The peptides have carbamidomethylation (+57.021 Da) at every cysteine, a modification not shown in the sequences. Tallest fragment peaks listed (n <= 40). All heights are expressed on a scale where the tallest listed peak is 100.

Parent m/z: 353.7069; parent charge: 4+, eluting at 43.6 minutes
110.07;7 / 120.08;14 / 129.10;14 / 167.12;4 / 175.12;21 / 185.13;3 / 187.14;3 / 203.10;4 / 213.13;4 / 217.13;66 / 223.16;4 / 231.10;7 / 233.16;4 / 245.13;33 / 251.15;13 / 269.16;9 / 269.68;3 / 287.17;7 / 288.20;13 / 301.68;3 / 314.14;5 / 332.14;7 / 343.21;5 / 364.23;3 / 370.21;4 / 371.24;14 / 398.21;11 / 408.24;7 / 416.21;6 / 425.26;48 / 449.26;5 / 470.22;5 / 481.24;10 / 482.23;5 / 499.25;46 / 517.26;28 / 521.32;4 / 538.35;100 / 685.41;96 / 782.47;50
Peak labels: 175.12 is y1 +R; 288.20 is y2 +L; 425.26 is y3 +H; 213.13 is y3 2+; 538.35 is y4 +L; 269.68 is y4 2+; 685.41 is y5 +F; 343.21 is y5 2+; 782.47 is y6 +P; 287.17 is b3 +GKT; 416.21 is b4 +E; 517.26 is b5 +T; 408.24 is y3-NH3; 521.32 is y4-NH3; 269.16 is b3-H2O; 499.25 is b5-H2O; 203.10 is internal TE-CO; 217.13 is internal PF-CO; 223.16 is internal LH-CO; 231.10 is internal TE; 245.13 is internal PF; 251.15 is internal LH; 314.14 is internal TET-H2O; 332.14 is internal TET; 364.23 is internal LHL; 110.07 is H immonium; 120.08 is F immonium
Call: GKTETIPFLHLR
Reliability: 99%
Mods: none
Elemental formula: C65H106N18O17
Calculated mass: 1410.7983 Da
Precursor mass error: +0.1 ppm
Protein match: Fatty acid synthase subunit alpha (SMACR_00841, A0A8S8ZM27)
Position in protein: 158-169
Precursor neutral mass: 1410.798 Da

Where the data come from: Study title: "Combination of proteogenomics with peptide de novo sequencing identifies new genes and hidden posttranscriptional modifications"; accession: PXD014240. Species of origin: Sordaria macrospora. Proteins were digested with trypsin.